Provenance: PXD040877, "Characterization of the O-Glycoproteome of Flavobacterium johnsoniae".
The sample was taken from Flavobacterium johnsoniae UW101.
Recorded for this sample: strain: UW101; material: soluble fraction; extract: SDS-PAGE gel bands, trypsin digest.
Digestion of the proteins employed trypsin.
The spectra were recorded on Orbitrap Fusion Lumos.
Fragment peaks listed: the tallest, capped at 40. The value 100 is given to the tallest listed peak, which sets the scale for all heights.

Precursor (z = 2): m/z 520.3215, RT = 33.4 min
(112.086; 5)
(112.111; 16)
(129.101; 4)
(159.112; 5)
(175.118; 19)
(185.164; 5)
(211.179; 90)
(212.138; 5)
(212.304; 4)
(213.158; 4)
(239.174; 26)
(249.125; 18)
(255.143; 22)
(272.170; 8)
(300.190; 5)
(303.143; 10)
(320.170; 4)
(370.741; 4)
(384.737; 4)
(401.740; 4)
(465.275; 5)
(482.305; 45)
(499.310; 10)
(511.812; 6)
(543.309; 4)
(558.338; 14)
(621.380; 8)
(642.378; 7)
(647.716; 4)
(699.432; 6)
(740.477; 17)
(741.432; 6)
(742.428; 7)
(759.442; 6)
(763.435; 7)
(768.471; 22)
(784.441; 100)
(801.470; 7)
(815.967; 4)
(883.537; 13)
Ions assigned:
m/z 175.118: y1
m/z 272.170: y2
m/z 482.305: y4
m/z 801.470: y6
m/z 239.174: b2
m/z 558.338: b4
m/z 768.471: b6
m/z 384.737: b6++
m/z 255.143: y2-NH3
m/z 465.275: y4-NH3
m/z 621.380: y5-NH3
m/z 784.441: y6-NH3
m/z 211.179: a2
m/z 740.477: a6
m/z 511.812: precursor-NH3++
m/z 320.170: internal-YR
m/z 112.086: imm. R-NH3
Plausible peptides: {"(+26)-VIYRPIPR": 0.85}
Modifications: an acetaldehyde adduct on the N-terminus | Precursor error: -5.2 ppm | Cleavages seen: 4 of 7 | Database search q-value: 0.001 | Species: Flavobacterium johnsoniae | Order not shown by the fragments: V1-I2, Y3-R4, P5-I6